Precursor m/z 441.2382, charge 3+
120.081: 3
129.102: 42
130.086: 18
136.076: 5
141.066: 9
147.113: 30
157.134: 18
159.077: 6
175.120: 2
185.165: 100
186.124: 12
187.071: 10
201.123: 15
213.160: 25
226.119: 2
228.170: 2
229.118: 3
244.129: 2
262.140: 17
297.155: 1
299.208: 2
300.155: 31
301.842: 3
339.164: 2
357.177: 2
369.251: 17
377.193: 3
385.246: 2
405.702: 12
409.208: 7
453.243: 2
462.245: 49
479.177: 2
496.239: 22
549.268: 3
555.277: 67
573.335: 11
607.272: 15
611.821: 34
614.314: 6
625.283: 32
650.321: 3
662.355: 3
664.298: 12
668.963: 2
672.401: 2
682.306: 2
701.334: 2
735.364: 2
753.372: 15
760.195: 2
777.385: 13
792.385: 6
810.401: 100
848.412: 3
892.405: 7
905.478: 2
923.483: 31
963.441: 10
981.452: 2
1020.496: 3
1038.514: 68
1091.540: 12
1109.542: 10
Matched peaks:
| m/z | ion |
|---|---|
| 147.113 | y1 |
| 262.140 | y2 |
| 409.208 | y3 |
| 496.239 | y4 |
| 625.283 | y5 |
| 753.372 | y6 |
| 377.193 | y6++ |
| 810.401 | y7 |
| 405.702 | y7++ |
| 923.483 | y8 |
| 462.245 | y8++ |
| 1038.514 | y9 |
| 1109.542 | y10 |
| 555.277 | y10++ |
| 611.821 | y11++ |
| 213.160 | b2 |
| 129.102 | y1-H2O |
| 130.086 | y1-NH3 |
| 244.129 | y2-H2O |
| 607.272 | y5-H2O |
| 735.364 | y6-H2O |
| 792.385 | y7-H2O |
| 905.478 | y8-H2O |
| 453.243 | y8-H2O++ |
| 1020.496 | y9-H2O |
| 1091.540 | y10-H2O |
| 185.165 | a2 |
| 159.077 | int AD-CO |
| 186.124 | int GK |
| 187.071 | int AD |
| 201.123 | int DL-CO |
| 229.118 | int DL |
| 299.208 | int LGK |
| 300.155 | int LAD |
| 357.177 | int ADLG |
| 479.177 | int ESFD |
| 120.081 | F immonium |
Call: VLADLGKESFDK (0.99)
Molecular formula: C59H96N14O20
Precursor mass error: +0.2 ppm
Matched intensity: 85%
Backbone bonds with an ion: 11 of 11
Organism: Sordaria macrospora
Measured neutral mass: 1320.693 Da

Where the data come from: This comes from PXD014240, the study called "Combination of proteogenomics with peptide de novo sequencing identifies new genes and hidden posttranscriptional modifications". The origin of the sample is Sordaria macrospora. Cleavage enzyme: trypsin.